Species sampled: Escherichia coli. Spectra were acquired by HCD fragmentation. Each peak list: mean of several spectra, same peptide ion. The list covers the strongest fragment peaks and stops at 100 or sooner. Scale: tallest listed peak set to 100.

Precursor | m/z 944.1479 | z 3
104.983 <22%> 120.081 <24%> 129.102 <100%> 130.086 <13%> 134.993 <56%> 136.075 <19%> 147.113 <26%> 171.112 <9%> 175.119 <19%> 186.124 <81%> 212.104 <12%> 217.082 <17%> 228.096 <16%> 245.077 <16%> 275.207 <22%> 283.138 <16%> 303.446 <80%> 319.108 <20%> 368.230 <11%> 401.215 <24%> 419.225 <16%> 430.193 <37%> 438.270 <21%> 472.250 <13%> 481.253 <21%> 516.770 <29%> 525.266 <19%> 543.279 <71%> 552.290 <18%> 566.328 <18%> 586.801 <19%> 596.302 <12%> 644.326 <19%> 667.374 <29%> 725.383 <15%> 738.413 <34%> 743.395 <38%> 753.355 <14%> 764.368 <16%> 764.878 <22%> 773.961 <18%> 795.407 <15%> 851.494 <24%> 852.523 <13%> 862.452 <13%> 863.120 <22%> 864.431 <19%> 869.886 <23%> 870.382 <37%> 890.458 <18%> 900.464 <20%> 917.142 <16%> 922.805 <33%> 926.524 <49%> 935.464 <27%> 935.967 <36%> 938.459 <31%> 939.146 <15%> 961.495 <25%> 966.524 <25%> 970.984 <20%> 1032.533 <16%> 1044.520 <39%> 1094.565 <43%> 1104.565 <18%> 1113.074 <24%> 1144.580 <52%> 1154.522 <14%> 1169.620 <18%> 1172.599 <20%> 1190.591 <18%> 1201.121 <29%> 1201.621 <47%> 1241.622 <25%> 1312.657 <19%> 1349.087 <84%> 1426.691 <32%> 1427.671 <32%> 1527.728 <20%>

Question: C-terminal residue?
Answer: Lysine, symbol K.

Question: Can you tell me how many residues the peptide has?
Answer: 26 residues in total.

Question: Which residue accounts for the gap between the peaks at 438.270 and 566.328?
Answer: A difference of 128.058 is observed; it matches glutamine (Q), residue mass 128.059.

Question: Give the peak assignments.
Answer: imm F (120.081); y1-H2O (129.102); y1-NH3 (130.086); imm Y (136.075); y1 (147.113); internal-GK (186.124); a2 (217.082); b2 (245.077); y2 (275.207); internal-TVFA (419.225); b4 (430.193); y3 (438.270); b9-H2O++ (472.250); b9++ (481.253); b10++ (516.770); b5-H2O (525.266); b5 (543.279); b11++ (552.290); y4 (566.328); b12-H2O++ (586.801); b6 (644.326); y5 (667.374); b7-H2O (725.383); y6 (738.413); b7 (743.395); y13++ (764.368); y13++ iso1 (764.878); b16++ (795.407); y7 (851.494); y15++ (864.431); b8 (890.458); precursor-CH4SO+++ (922.805); y17++ (935.464); y17++ iso1 (935.967); precursor-NH3+++ (938.459); b9 (961.495); y8 (966.524); y18++ (970.984); b10 (1032.533); y19++ (1044.520); y21++ (1144.580); b12-H2O (1172.599); b12 (1190.591); y22++ (1201.121); y22++ iso1 (1201.621); y10 (1241.622); y11 (1312.657); y12 (1426.691); y12 iso1 (1427.671); y13 (1527.728)

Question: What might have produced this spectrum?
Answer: {"DEGKITVFAAASLTNAM[Oxidation]QDIATQYKK": "99%"}